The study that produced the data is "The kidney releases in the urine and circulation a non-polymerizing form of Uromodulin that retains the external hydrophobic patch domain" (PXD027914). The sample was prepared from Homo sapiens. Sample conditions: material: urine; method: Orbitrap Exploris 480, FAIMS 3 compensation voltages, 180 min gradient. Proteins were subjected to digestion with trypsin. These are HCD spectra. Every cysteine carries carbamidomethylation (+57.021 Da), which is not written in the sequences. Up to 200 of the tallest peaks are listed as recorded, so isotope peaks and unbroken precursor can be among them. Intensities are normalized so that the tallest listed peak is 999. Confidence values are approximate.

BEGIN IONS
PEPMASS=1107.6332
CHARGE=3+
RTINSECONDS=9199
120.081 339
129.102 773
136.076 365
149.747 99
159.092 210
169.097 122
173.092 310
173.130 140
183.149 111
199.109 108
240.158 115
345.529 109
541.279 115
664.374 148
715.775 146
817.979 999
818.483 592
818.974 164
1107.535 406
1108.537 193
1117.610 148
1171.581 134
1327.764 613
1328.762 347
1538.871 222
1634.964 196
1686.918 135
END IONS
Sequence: LKELTLEDLKITGTMPPLPLEATGLALSSLR, 60%
Ions assigned: y16^2 (817.979), y13 (1327.764), y16^2 M+1 (818.483), y13 M+1 (1328.762), internal AT (173.092), b14-NH3 (1538.871), y16 (1634.964), y13^2 (664.374), y11 (1117.610), b15 (1686.918)